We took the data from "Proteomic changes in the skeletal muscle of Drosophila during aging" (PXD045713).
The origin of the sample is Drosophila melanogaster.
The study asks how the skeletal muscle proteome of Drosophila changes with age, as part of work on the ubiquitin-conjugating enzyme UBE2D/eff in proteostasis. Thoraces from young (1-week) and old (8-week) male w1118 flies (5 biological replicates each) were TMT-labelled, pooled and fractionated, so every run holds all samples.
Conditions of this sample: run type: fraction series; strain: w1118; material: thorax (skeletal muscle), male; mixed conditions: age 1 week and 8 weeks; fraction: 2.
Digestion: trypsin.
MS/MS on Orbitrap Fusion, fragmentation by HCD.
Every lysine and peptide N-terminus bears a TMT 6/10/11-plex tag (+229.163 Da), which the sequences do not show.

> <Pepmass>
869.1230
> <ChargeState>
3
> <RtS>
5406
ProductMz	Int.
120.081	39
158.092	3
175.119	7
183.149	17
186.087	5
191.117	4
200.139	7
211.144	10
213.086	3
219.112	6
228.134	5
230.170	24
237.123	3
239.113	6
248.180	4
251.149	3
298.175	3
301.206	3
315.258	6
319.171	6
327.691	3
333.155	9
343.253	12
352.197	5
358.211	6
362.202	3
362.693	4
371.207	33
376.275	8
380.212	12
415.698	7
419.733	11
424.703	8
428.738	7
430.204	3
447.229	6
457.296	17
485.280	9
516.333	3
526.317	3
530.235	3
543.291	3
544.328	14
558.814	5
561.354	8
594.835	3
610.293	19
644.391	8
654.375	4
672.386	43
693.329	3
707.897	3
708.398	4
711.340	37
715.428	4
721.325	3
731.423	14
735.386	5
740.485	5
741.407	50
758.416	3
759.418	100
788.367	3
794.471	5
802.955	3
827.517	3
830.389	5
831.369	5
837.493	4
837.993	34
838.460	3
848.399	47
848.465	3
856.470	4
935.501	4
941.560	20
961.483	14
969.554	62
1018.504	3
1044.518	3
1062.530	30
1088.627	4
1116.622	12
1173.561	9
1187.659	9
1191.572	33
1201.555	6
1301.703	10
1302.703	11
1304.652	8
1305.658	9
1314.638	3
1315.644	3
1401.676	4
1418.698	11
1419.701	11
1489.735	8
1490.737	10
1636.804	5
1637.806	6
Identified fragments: 120.081 imm F | 158.092 y1-NH3 | 175.119 y1 | 183.149 internal PI-CO | 186.087 internal AN | 191.117 internal FA-CO | 200.139 internal NI-CO | 211.144 internal PI | 219.112 internal FA | 228.134 internal NI | 230.170 intact tag | 239.113 internal HT | 251.149 internal IH | 298.175 internal SPI | 315.258 a1 | 319.171 y3 | 333.155 internal FAN | 343.253 b1 | 352.197 internal TIH | 358.211 internal PIF | 415.698 y7-H2O++ | 424.703 y7++ | 430.204 y4-NH3 | 447.229 y4 | 457.296 b2 | 516.333 a3 | 526.317 b3-H2O | 530.235 internal HTYQ | 543.291 internal PIFAN | 544.328 b3 | 610.293 y5 | 644.391 a4 | 654.375 b4-H2O | 672.386 b4 | 693.329 y6-H2O | 711.340 y6 | 731.423 a5 | 741.407 b5-H2O | 759.418 b5 | 830.389 y7-H2O | 831.369 y7-NH3 | 838.460 b6-H2O | 848.399 y7 | 856.470 b6 | 941.560 a7 | 961.483 y8 | 969.554 b7 | 1044.518 y9-H2O | 1062.530 y9 | 1088.627 a8 | 1116.622 b8 | 1173.561 y10-H2O | 1187.659 b9 | 1191.572 y10 | 1301.703 b10 | 1302.703 b10 13C | 1304.652 y11 | 1305.658 y11 13C | 1401.676 y12-NH3 | 1418.698 y12 | 1419.701 y12 13C | 1489.735 y13 | 1490.737 y13 13C | 1636.804 y14 | 1637.806 y14 13C
First choice: LNSQSPIFANIETIHTYQGSR 99%
Formula: C112[13C]4H182N31[15N]O36 | Calculated monoisotopic mass: 2604.3499 Da | Intensity explained: 80% | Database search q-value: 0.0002 | Protein: Lamin-B receptor (LBR, Q8MLV1) | Position in protein: 638-658 | Neutral mass: 2604.347 Da